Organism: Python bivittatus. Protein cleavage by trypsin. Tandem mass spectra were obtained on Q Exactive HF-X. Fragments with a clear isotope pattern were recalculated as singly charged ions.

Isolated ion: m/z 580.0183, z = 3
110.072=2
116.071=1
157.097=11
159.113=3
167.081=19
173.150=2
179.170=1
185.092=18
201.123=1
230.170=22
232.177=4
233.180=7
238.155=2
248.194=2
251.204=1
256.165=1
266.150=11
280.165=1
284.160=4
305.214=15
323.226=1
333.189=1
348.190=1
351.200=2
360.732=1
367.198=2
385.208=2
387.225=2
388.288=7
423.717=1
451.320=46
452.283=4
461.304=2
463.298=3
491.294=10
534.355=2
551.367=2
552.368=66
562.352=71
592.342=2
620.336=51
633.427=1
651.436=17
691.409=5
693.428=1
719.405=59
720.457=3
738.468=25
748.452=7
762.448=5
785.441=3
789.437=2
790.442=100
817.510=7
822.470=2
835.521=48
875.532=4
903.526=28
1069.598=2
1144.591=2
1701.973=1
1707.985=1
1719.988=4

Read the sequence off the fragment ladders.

The precursor's neutral mass is 1737.033 Da, given m/z 580.0183 and charge 3+.

y ladder, read from the C-terminal end, beginning with water plus a proton (19.018):
y1 451.320: +432.302 = K(+304.21)
y2 552.368: +101.048 = T
y3 651.436: +99.068 = V
y4 738.468: +87.032 = S
y5 835.521: +97.053 = P
Intact peptide (MH+) less the final y ion: 902.52 = residues not identified by this step

b ladder as read from the N-terminus, with a proton (1.007) as the base:
b1 491.294: +490.287 = W with the terminal +304.21
b2 620.336: +129.042 = E
b3 719.405: +99.069 = V
b4 790.442: +71.037 = A
b5 903.526: +113.084 = L/I

Peptide matched to the spectrum: [TMTpro]-WEVALPSVTK[TMTpro], computed mass 1737.032 Da. Note that the steps do not separate L from I.

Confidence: almost certain
Identified fragments: 451.320: y1, 552.368: y2, 651.436: y3, 738.468: y4, 835.521: y5, 491.294: b1, 620.336: b2, 719.405: b3, 790.442: b4, 903.526: b5, 534.355: y2-H2O, 633.427: y3-H2O, 720.457: y4-H2O, 360.732: y4-H2O(2+), 817.510: y5-H2O, 1069.598: b7-H2O, 463.298: a1, 592.342: a2, 691.409: a3, 762.448: a4, 875.532: a5, 157.097: PS-CO internal, 167.081: PS-H2O internal, 185.092: PS internal, 201.123: VT internal, 266.150: PSV-H2O internal, 284.160: PSV internal, 385.208: PSVT internal, 305.214: intact tag